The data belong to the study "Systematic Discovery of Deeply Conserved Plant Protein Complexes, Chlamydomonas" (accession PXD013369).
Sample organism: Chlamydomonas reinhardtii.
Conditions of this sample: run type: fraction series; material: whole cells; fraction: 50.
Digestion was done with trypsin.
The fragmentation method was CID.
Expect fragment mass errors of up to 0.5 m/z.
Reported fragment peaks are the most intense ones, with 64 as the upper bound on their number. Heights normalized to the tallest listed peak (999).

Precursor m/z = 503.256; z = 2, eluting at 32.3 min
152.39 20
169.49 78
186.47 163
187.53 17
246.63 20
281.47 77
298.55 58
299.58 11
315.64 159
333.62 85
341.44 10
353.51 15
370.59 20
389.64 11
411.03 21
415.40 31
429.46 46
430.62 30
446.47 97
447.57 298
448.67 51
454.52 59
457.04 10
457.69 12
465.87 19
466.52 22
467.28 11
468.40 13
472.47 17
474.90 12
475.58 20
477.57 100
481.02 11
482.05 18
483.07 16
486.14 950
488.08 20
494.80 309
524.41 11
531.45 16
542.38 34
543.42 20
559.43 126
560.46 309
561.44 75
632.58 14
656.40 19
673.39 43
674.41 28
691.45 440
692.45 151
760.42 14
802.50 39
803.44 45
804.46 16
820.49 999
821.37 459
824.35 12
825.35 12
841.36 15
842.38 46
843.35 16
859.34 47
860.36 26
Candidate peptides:
* GQEMINSVK (prob. 0.99)
Calculated mass: 1004.4961 Da | Share of listed intensity explained: 59% | Bonds covered: 6 of 8 | Protein match: Eukaryotic translation initiation factor 5A (CHLRE_02g097400v5, A8I297) | Residues: 150-158 | Species: Chlamydomonas reinhardtii
Explained peaks:
m/z 186.47: b2
m/z 333.62: y3
m/z 411.03: y7++
m/z 446.47: b4
m/z 447.57: y4
m/z 448.67: y4 isotope
m/z 559.43: b5
m/z 560.46: y5
m/z 561.44: y5 isotope
m/z 673.39: b6
m/z 691.45: y6
m/z 692.45: y6 isotope
m/z 802.50: y7-H2O
m/z 803.44: y7-NH3
m/z 804.46: y7-NH3 isotope
m/z 820.49: y7
m/z 821.37: y7 isotope
m/z 842.38: b8-NH3
m/z 843.35: b8-NH3 isotope
m/z 859.34: b8
m/z 860.36: b8 isotope